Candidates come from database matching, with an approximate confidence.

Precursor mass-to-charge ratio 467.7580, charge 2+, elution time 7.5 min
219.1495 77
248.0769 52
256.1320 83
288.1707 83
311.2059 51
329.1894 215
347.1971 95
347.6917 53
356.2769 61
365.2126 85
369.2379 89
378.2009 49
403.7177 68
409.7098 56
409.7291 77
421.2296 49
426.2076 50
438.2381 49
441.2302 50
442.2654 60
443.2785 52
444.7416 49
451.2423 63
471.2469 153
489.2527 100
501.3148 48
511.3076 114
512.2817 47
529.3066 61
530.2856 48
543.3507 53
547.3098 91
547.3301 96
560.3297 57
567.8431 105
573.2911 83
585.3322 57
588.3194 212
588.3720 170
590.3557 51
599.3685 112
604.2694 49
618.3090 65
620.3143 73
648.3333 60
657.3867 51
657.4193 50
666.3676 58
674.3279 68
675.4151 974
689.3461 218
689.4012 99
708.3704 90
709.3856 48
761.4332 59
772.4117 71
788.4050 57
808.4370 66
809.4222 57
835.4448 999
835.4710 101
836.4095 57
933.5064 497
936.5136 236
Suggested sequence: VC[+57.0215]SKLEAK
Conf.: probable, 95%
Alternatives: nothing close
Modifications: carbamidomethylation on C2
Chemical formula: C39H71N11O13S
Intensity explained: 41%
Cleavages seen: 5 of 7
Measured neutral mass: 933.501 Da
Order taken from the database: K4-L5, E6-A7
Fragment assignments: {"329.1894": "y3-H2O", "347.1971": "y3", "409.7098": "y7-NH3^2+", "442.2654": "y4-H2O", "489.2527": "int C[+57.0215]SKL", "560.3297": "a5", "588.3194": "b5", "588.3720": "y5", "657.3867": "y6-H2O", "675.4151": "y6", "788.4050": "b7", "835.4448": "y7"}

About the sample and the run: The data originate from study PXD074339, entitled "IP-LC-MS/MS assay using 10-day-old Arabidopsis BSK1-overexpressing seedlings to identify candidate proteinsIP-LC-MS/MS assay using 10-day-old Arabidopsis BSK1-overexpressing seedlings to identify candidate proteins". Sampled organism(s): Arabidopsis thaliana. The sample: material: seedlings; time: 10 days; extract: anti-GFP immunoprecipitation. The peptides result from digestion with trypsin. How were the spectra acquired? On timsTOF Pro, using CID.